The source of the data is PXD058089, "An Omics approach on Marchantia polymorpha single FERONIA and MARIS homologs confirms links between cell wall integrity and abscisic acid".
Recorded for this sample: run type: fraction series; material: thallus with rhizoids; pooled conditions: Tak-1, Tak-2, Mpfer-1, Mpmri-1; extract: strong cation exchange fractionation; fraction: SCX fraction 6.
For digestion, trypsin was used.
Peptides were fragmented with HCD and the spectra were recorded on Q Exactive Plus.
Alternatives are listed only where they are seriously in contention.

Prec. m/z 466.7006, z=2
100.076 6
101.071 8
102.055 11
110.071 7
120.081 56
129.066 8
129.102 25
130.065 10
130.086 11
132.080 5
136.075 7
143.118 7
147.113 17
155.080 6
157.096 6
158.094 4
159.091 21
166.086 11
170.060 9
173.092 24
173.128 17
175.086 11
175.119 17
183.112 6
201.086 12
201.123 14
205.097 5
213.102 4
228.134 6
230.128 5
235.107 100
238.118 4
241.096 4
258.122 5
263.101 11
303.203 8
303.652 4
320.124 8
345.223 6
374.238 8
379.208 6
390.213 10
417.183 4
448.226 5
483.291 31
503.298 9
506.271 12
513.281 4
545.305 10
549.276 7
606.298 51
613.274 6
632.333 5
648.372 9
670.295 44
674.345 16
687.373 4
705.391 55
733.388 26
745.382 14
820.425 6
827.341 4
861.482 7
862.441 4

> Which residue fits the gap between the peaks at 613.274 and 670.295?
The gap equals 57.021 and corresponds to glycine (G), which has a residue mass of 57.021.

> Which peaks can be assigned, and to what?
* 175.119 = y_1
* 379.208 = y_3
* 613.274 = y_5
* 670.295 = y_6
* 263.101 = b_2
* 320.124 = b_3
* 158.094 = y_1-NH3
* 448.226 = y_4-H2O
* 549.276 = y_5-CH4SO
* 606.298 = y_6-CH4SO
* 235.107 = a_2
* 120.081 = imm. F

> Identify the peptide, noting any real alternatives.
DFGM[+15.9949]SGFR - fairly confident